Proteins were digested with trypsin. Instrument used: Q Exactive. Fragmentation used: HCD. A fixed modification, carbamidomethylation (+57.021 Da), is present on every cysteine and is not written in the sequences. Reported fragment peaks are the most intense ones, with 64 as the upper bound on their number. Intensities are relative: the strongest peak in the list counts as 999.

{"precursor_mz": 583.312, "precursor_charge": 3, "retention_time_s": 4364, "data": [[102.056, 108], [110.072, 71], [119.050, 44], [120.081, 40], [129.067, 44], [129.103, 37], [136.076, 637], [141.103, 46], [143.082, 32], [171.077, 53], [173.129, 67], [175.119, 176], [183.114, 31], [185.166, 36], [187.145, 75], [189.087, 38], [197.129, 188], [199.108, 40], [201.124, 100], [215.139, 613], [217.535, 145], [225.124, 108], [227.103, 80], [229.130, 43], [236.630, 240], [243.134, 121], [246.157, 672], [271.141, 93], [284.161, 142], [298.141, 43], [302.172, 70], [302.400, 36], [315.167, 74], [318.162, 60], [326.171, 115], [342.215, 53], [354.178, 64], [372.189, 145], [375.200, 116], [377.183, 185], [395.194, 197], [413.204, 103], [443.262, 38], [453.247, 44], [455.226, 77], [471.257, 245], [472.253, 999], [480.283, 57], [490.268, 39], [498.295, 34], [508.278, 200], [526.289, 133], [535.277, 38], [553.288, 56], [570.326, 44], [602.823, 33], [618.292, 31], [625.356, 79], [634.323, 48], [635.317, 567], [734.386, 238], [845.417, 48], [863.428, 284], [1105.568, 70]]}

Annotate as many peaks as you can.
ion	m/z
y1	175.119
y2	246.157
y3	375.200
y4	472.253
y4²⁺	236.630
y5	635.317
y5²⁺	318.162
y6	734.386
y7	863.428
y8	1105.568
y8²⁺	553.288
y9²⁺	602.823
b2	243.134
y2-NH3	229.130
y4-NH3	455.226
y5-NH3	618.292
y7-H2O	845.417
b2-H2O	225.124
b3-H2O	326.171
b4-H2O	413.204
b5-H2O	526.289
b6-H2O	625.356
a1	102.056
a2	215.139
internal TS-H2O	171.077
internal SL-CO	173.129
internal SL-H2O	183.114
internal TS	189.087
internal PE-CO	199.108
internal SL	201.124
internal PE	227.103
internal LTS-H2O	284.161
internal PEA	298.141
internal LTS	302.172
internal VK(+114.04)	342.215
internal K(+114.04)E-H2O	354.178
internal K(+114.04)E	372.189
internal VK(+114.04)E-H2O	453.247
internal VK(+114.04)E	471.257
internal VK(+114.04)EV	570.326
internal K(+114.04)EVY	634.323
immonium Y	136.076

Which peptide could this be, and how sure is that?
ELTSLVK(+114.04)EVYPEAR (confident, 99%)